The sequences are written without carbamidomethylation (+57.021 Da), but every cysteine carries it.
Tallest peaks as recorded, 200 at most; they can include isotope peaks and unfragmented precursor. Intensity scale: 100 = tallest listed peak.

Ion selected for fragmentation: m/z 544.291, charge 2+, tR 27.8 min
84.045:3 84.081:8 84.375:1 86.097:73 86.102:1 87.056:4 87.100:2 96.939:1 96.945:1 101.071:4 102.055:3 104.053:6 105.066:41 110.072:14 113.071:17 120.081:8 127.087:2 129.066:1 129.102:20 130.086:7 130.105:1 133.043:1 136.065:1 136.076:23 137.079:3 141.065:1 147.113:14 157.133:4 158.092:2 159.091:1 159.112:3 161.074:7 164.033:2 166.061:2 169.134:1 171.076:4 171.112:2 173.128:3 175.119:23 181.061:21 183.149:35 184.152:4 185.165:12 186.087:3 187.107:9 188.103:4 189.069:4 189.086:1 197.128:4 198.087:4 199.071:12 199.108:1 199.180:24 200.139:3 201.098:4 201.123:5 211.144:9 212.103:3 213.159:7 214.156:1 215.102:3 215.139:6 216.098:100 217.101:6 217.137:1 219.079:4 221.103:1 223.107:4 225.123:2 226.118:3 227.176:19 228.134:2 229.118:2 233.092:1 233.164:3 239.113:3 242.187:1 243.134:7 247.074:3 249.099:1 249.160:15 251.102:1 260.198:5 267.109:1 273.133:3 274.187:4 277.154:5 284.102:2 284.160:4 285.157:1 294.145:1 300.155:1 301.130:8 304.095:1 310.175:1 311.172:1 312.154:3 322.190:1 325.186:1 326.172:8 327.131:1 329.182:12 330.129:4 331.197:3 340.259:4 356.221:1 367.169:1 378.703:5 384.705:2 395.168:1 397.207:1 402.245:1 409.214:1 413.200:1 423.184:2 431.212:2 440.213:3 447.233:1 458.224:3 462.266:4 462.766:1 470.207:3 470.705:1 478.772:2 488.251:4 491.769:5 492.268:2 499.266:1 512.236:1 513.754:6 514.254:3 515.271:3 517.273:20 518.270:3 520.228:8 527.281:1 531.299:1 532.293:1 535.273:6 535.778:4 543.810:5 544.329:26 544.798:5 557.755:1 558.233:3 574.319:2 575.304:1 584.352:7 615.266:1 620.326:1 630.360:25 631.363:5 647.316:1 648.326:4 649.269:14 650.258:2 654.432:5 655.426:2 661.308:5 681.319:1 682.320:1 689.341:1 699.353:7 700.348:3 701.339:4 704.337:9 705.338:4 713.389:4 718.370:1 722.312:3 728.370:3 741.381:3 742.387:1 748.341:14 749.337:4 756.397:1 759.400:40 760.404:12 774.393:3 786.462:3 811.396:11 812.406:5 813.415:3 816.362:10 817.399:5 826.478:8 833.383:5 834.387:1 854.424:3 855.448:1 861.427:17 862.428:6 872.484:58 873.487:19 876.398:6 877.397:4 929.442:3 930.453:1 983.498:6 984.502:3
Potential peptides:
  SQLELS[Formyl]QVR | 0.90
Chemical formula: C45H78N14O17
Explained intensity: 35%
Bond coverage: 7 of 8
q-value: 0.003
From protein: Myosin heavy chain, muscle (PSYICH_LOCUS1747, A0A9P0CBR1)
Position in protein: 1558-1566
Species: Psylliodes chrysocephalus
Observed mass: 1086.567 Da
Stretches of unproven order: S1-Q2
Labelled peaks: Imm-E-H2O 84.045, Imm-L/I 86.097, Imm-L/I 13C 87.100, Imm-Q 101.071, Imm-E 102.055, y1-NH3+ 158.092, y1+ 175.119, a2+ 188.103, b2-H2O+ 198.087, b2-NH3+ 199.071, b2+ 216.098, b2+ 13C 217.101, y2+ 274.187, b3-H2O+ 311.172, b3-NH3+ 312.154, b3+ 329.182, int. LEL 356.221, y3+ 402.245, b4-H2O+ 440.213, b4+ 458.224, y8-H2O++ 491.769, y8-H2O++ 13C 492.268, y4-H2O+ 499.266, y4+ 517.273, y5+ 630.360, y5+ 13C 631.363, y6+ 759.400, y6+ 13C 760.404, y7+ 872.484, y7+ 13C 873.487

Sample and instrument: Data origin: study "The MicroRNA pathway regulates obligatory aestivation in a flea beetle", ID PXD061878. In terms of species, the sample is from Psylliodes chrysocephalus. Conditions of this sample: material: whole body, adult females (pool of 4). For digestion, trypsin was used. MS instrument: Q Exactive | fragmentation: HCD.